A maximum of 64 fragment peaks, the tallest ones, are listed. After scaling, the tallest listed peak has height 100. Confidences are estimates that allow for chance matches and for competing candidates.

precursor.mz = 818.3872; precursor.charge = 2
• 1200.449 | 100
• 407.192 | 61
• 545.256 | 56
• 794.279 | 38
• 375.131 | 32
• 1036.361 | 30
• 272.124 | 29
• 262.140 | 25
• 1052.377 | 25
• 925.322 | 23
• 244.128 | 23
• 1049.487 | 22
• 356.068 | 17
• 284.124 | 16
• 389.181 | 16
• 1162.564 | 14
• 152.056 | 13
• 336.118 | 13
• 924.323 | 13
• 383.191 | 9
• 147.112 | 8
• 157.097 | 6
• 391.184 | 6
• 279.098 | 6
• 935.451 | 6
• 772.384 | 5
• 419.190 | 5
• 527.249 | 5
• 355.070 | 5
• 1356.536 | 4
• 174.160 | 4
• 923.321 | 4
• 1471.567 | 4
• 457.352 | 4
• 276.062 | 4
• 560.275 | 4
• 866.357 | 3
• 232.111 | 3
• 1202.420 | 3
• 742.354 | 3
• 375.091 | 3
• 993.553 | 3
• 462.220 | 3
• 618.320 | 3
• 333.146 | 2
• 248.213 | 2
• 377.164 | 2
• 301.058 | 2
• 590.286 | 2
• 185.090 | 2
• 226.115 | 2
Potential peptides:
* VDC(cam)VINYNLPADDK	firm, 99%
Modified residues: carbamidomethylation on C3 | Elemental formula: C70H110N18O25S | Theoretical neutral mass: 1634.7610 Da | Cleavages seen: 9 of 13 | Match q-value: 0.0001 | Source protein: Putative ATP-dependent RNA helicase ZK686.2 (ZK686.2, P34668) | Taxon: Caenorhabditis elegans | Measured neutral mass: 1634.760 Da | Order not fixed by the main ion series: V1-C3, N8-L9, P10-A11
Labelled peaks: 147.112 -> y1, 244.128 -> y2-H2O, 262.140 -> y2, 284.124 -> PAD internal, 375.131 -> b3, 377.164 -> y3, 527.249 -> y5-H2O, 545.256 -> y5, 772.384 -> y7, 935.451 -> y8, 1049.487 -> y9, 1162.564 -> y10

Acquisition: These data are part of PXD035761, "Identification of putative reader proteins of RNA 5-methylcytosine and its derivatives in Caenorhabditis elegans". Sample source (organism): Caenorhabditis elegans. Experimental condition: material: whole worm lysate, RNA bait pulldown; time: gravid adult; medium: NGM plates with E. coli HB101. Digested with trypsin. The instrument in this experiment was Q Exactive. Charge deconvolution was applied to those fragments whose charge was readable.